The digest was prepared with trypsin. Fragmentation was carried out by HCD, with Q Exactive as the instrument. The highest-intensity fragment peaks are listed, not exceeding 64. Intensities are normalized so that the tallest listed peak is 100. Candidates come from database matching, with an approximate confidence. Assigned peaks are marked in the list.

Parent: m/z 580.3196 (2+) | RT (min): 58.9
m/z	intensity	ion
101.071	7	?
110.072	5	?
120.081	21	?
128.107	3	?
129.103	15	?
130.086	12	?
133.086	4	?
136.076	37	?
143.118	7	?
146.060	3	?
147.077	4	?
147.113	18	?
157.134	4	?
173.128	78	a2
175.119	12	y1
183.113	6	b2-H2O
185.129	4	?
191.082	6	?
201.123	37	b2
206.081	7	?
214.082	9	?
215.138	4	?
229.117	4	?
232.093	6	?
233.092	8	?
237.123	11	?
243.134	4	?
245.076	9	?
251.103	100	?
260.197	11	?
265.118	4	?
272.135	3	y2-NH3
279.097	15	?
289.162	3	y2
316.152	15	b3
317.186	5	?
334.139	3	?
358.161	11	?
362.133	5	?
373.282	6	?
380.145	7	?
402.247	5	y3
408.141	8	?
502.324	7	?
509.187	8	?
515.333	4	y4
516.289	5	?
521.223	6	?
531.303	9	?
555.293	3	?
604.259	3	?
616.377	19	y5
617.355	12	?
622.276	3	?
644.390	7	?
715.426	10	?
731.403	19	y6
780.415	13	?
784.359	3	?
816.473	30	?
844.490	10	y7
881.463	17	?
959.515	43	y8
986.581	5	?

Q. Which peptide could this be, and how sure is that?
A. TVDIDTLINR (confident, 99%)

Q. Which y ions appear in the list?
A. y1, y2, y3, y4, y5, y6, y7 and y8.

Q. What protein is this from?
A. Mitochondrial ribosomal protein S11 (mRpS11, Q9VEN6), residues 57 to 66.

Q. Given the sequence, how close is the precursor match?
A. The calculated m/z is 580.3195, so the error is +0.2 ppm.

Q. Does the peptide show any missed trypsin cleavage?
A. The peptide contains none.